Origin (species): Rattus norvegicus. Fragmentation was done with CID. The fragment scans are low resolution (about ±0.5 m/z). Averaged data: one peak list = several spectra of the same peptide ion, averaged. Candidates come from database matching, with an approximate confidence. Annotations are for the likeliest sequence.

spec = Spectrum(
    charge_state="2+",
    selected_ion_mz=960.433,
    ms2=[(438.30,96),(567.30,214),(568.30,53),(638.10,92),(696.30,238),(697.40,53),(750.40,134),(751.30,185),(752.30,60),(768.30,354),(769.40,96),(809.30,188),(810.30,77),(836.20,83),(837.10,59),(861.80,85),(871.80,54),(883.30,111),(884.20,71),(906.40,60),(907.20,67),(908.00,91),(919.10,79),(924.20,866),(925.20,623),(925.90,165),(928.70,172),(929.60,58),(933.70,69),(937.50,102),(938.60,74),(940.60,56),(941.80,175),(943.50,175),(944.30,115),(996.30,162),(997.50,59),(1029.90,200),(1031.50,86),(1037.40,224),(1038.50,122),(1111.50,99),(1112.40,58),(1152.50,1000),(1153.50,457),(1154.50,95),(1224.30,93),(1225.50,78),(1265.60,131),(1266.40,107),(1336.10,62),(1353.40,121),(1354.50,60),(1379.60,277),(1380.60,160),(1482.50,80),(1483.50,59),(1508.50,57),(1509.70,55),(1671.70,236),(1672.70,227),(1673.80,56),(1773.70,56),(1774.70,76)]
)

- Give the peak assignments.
  438.30 → y3+
567.30 → y4+
696.30 → y5+
809.30 → y6+
924.20 → y7+
1037.40 → y8+
1152.50 → y9+
1265.60 → y10+
1379.60 → y11+
1508.50 → y12+
1671.70 → y13+
836.20 → y13++
768.30 → b6+
883.30 → b7+
996.30 → b8+
1111.50 → b9+
1353.40 → b11+
1482.50 → b12+
1773.70 → b14+
906.40 → y7-H2O+
638.10 → b5-NH3+
751.30 → b6-NH3+
568.30 → y4+ isotope
697.40 → y5+ isotope
752.30 → b6-NH3+ isotope
769.40 → b6+ isotope
810.30 → y6+ isotope
884.20 → b7+ isotope
925.20 → y7+ isotope
1038.50 → y8+ isotope
1112.40 → b9+ isotope
1153.50 → y9+ isotope
1266.40 → y10+ isotope
1354.50 → b11+ isotope
1380.60 → y11+ isotope
1483.50 → b12+ isotope
1509.70 → y12+ isotope
1672.70 → y13+ isotope
1774.70 → b14+ isotope

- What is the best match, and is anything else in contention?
  TM[+15.9949]YENIDLDLEEYQK (prob. 0.99)

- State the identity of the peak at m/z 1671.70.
  The signal at m/z 1671.70 is annotated y13+: the last 13 residues (YENIDLDLEEYQK), charge 1+.

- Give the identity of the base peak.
  What appears at m/z 1152.50 is y9+, namely the last 9 residues (DLDLEEYQK), charge 1+.